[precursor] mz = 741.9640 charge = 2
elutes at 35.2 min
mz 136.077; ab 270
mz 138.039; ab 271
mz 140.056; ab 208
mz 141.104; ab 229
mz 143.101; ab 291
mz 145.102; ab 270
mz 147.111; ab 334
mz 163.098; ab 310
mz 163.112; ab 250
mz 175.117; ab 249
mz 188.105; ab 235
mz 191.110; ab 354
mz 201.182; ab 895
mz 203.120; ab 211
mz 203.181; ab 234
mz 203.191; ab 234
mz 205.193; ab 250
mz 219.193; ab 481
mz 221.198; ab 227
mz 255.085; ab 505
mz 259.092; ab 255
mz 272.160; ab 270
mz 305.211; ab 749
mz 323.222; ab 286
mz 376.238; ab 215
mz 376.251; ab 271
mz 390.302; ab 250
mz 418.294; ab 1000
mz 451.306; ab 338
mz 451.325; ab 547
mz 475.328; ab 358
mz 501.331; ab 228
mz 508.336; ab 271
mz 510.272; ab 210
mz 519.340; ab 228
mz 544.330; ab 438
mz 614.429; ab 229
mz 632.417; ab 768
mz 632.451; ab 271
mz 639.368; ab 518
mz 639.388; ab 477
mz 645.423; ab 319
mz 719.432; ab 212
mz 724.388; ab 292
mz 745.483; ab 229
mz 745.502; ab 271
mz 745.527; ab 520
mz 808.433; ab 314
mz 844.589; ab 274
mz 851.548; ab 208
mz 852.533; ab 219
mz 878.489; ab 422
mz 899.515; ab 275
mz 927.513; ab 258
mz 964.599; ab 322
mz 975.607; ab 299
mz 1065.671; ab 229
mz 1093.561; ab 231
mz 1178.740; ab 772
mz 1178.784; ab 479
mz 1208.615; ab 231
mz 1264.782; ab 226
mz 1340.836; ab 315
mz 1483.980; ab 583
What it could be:
* [iTRAQ8plex]-LTILVMGK[iTRAQ8plex] [confident]
Modifications: an iTRAQ 8-plex tag on the N-terminus and an iTRAQ 8-plex tag on K8 | Bond coverage: 7 of 7 | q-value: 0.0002 | Measured neutral mass: 1481.913 Da
Fragment ions: 451.33 -> y1, 508.34 -> y2, 639.39 -> y3, 851.55 -> y5, 964.60 -> y6, 1065.67 -> y7, 418.29 -> b1, 519.34 -> b2, 632.42 -> b3, 745.50 -> b4, 844.59 -> b5, 975.61 -> b6, 501.33 -> b2-H2O, 614.43 -> b3-H2O, 390.30 -> a1, 305.21 -> intact tag

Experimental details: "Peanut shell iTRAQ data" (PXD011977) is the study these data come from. The sample derives from Arachis hypogaea. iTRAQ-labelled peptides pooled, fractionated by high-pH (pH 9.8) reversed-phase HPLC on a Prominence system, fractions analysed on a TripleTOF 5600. Experimental condition: run type: fraction series; material: shell; extract: high-pH reversed-phase peptide fraction; itraq channels: mixed treatment conditions. Peptides were generated by digestion with trypsin. The instrument in this experiment was TripleTOF 5600.